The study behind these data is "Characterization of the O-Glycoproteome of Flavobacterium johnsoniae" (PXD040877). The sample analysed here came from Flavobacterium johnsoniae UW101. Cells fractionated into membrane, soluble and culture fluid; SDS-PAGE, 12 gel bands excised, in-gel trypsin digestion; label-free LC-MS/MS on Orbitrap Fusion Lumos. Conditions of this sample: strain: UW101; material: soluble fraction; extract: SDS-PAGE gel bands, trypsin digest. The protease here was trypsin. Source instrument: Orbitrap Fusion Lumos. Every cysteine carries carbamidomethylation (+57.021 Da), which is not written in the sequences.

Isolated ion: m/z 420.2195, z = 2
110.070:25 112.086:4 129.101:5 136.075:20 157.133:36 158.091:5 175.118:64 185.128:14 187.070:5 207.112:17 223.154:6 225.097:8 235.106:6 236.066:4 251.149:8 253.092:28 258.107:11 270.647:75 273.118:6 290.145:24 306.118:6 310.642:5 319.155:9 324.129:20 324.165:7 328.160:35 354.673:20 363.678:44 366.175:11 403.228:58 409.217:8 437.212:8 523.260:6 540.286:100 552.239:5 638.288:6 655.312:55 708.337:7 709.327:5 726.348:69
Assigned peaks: 175.118 y1 +R, 290.145 y2 +D, 403.228 y3 +I, 540.286 y4 +H, 270.647 y4++, 655.312 y5 +D, 328.160 y5++, 726.348 y6 +A, 363.678 y6++, 185.128 b2 +IA, 437.212 b4 +DH, 158.091 y1-NH3, 273.118 y2-NH3, 523.260 y4-NH3, 638.288 y5-NH3, 319.155 y5-H2O++, 708.337 y6-H2O, 709.327 y6-NH3, 354.673 y6-H2O++, 157.133 a2, 409.217 a4, 187.070 int(AD), 223.154 int(HI-CO), 225.097 int(DH-CO), 251.149 int(HI), 253.092 int(DH), 324.129 int(ADH), 366.175 int(DHI), 110.070 imm. H, 112.086 imm. R-NH3
Match: IADHIDR
P(correct): 99%
PTMs: none | Elemental formula: C35H58N12O12 | Theoretical neutral mass: 838.4297 Da | Error: -6.3 ppm | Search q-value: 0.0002 | Protein: DEAD/DEAH box helicase domain protein (Fjoh_2613, A5FGM8) | Protein positions: 123-129 | Species: Flavobacterium johnsoniae | Order not shown by the fragments: none